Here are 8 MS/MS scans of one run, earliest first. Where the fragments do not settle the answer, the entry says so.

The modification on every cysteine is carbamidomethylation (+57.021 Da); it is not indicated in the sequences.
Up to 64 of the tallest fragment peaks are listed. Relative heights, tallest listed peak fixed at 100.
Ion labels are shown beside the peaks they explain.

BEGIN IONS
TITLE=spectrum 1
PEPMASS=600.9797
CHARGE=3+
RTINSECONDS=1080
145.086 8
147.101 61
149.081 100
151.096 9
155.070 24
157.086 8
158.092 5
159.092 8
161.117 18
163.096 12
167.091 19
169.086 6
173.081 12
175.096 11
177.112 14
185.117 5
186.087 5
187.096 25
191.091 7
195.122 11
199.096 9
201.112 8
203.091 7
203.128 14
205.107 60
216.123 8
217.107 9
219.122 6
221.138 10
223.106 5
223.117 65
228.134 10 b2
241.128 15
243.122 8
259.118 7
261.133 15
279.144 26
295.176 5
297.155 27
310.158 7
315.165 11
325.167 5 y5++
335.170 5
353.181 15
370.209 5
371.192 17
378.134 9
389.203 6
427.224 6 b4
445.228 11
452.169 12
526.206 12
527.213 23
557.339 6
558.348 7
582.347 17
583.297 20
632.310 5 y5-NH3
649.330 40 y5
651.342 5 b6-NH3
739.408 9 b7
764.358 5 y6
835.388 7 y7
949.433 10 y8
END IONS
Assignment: VQAQLQALNADPNYQK
Conf.: fairly confident

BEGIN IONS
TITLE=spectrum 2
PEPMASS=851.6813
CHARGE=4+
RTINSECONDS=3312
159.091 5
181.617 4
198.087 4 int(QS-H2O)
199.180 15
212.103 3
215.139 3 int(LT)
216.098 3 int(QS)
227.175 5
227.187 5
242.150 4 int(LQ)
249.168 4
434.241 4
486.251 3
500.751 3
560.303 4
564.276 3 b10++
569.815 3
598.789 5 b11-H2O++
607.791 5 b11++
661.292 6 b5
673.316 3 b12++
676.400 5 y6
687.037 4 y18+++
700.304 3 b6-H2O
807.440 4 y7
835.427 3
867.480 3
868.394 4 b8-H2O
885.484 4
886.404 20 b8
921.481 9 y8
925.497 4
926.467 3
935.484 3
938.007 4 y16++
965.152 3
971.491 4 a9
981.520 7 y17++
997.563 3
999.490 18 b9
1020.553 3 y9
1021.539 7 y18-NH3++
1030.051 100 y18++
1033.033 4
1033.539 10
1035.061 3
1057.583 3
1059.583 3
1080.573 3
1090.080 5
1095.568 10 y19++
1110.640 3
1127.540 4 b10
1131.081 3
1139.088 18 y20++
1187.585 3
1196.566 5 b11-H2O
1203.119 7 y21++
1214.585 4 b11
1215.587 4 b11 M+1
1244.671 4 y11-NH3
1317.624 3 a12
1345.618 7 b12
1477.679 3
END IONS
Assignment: EYRPDGPALQSMPSEQIRSQLVNMSTVLTR
Conf.: fairly confident

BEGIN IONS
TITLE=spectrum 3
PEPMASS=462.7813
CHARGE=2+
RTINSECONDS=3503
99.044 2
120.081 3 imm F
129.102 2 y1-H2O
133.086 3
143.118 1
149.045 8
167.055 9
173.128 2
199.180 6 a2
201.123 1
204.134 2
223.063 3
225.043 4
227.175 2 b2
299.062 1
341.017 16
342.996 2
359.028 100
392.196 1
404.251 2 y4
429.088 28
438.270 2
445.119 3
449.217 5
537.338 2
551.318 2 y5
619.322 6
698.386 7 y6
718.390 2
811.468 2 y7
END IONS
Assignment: LLFFSGLK
Conf.: fairly confident
Probable co-eluting peptide: VTVALALVGIGGMGK [z=3] - b2 (201.123), y2 (204.134), y4 (392.196), y5 (449.217), y7 (619.322), y8 (718.390)

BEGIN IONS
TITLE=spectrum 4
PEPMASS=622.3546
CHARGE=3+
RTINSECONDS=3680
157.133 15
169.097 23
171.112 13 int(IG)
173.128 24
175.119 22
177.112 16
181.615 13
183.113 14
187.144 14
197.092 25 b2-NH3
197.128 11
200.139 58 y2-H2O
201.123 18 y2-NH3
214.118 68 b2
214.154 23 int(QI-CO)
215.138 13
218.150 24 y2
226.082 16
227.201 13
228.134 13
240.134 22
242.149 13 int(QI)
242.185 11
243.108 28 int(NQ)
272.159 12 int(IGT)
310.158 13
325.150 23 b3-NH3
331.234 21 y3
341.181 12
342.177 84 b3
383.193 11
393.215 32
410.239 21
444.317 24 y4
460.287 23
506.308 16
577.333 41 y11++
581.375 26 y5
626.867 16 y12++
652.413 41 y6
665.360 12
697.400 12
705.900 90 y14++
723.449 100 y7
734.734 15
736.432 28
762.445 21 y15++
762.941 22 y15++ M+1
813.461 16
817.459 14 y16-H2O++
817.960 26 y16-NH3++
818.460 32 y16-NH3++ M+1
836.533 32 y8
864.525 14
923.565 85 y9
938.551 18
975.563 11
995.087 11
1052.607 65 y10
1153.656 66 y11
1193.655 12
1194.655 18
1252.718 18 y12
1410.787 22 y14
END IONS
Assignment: VNQIGTVTESIAAHLLAK
Conf.: confident

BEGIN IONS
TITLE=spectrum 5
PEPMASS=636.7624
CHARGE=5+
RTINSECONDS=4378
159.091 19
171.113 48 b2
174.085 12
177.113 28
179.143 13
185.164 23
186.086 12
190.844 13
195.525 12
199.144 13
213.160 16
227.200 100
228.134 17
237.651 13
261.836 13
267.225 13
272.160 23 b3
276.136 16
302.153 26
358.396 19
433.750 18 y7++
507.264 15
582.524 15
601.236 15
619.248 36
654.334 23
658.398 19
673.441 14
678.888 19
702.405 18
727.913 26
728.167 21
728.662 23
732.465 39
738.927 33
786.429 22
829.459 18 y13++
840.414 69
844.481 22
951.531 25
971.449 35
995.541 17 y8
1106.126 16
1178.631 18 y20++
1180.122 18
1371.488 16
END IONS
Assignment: GLTPTILKQGSNQAIRFFVLESLKDLYK
Conf.: tentative

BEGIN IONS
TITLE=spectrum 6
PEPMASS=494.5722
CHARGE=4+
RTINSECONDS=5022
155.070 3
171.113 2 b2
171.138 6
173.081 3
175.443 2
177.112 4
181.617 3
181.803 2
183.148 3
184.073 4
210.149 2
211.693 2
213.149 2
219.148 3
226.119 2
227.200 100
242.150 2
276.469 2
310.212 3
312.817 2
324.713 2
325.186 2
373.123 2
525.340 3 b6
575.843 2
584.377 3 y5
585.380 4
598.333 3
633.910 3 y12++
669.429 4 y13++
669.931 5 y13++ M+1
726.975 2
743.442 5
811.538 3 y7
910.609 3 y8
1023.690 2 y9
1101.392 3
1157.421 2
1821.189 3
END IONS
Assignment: GLGLAIIAGSVLVKVPQVLK
Conf.: fairly confident

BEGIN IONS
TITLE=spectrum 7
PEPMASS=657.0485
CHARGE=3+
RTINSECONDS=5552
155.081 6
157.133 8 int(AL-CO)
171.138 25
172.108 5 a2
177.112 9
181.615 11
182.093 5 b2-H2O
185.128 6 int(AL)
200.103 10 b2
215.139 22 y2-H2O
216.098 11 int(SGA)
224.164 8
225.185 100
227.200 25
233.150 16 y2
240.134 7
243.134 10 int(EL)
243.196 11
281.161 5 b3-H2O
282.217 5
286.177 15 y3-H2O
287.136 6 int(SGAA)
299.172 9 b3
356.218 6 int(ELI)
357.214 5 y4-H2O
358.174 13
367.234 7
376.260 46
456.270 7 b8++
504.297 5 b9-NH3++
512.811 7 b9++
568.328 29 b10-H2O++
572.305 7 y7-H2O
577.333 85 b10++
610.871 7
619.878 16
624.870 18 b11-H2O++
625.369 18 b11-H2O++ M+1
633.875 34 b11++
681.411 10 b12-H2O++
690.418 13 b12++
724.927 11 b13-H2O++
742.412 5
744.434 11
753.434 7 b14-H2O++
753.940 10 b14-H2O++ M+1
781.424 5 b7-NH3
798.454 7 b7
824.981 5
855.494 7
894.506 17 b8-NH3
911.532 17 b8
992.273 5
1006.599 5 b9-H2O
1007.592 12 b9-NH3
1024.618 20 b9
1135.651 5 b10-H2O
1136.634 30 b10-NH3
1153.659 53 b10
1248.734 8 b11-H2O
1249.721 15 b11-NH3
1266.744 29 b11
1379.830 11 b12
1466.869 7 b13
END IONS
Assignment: QAVITRELIEIISGAAALT
Conf.: confident

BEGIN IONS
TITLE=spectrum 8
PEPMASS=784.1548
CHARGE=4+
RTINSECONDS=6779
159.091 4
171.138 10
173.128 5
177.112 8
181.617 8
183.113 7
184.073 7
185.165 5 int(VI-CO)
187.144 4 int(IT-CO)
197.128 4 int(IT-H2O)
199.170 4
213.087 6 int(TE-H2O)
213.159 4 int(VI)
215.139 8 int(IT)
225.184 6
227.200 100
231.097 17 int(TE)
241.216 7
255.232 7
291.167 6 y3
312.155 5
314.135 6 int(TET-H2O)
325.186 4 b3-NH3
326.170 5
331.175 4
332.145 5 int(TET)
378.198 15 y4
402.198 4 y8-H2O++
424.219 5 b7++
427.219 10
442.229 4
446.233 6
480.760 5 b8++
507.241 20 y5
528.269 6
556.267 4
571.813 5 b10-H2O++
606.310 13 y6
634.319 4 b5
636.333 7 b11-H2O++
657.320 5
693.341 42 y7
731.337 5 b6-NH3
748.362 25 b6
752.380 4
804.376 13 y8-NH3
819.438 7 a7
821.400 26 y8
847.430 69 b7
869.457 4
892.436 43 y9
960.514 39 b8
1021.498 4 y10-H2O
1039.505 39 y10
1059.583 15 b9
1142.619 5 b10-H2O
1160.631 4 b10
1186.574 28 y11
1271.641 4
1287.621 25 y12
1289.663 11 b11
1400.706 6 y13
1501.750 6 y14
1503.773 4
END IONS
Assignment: KVNYENVIVTEITETLTFFAQSVESGSK
Conf.: confident

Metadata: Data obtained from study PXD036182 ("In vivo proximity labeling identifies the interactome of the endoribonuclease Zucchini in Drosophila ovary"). The sample is from Drosophila melanogaster. Peptides were produced with trypsin as the protease. For these measurements the instrument was Orbitrap Eclipse and fragmentation was done by HCD.